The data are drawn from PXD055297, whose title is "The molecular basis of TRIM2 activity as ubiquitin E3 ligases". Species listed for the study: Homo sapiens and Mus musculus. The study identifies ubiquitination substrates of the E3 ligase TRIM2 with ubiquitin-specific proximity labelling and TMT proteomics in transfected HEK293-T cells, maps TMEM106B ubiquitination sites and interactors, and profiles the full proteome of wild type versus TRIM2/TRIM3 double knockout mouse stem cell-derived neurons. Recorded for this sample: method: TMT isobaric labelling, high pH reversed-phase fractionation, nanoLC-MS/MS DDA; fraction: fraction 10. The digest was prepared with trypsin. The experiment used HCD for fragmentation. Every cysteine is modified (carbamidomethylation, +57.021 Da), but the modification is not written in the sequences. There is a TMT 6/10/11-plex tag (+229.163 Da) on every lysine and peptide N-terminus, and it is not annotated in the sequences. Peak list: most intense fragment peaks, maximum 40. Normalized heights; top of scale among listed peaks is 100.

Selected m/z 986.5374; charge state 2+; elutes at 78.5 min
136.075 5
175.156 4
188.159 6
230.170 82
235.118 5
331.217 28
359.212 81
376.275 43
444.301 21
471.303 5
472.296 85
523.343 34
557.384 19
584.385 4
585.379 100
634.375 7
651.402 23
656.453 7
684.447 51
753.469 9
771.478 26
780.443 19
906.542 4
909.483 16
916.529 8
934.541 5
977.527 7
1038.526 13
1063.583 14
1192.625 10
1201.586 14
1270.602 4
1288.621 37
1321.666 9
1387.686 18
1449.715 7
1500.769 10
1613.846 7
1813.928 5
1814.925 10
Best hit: ELLVSYEEEQFK 99%
Mods: only the fixed ones | Elemental formula: C85[13C]8H144N16[15N]2O28 | Calculated monoisotopic mass: 1971.0607 Da | Share of listed intensity explained: 95% | Bond coverage: 11 of 11 | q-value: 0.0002 | Neutral mass: 1971.060 Da | Order not fixed by the main ion series: none
Peak labels: 585.379: b3; 472.296: b2; 230.170: cleaved tag; 359.212: b1; 684.447: b4; 376.275: y1; 1288.621: y8; 523.343: y2; 331.217: a1; 771.478: b5; 651.402: y3; 444.301: a2; 557.384: a3; 780.443: y4; 1387.686: y9; 909.483: y5; 1063.583: b7; 1201.586: y7; 1038.526: y6; 1500.769: y10; 1192.625: b8; 1321.666: b9; 753.469: b5-H2O; 916.529: b6-H2O; 1613.846: y11; 634.375: y3-NH3; 977.527: parent-H2O^2; 1449.715: b10; 656.453: a4; 934.541: b6; 136.075: imm. Y; 906.542: a6; 1270.602: y8-H2O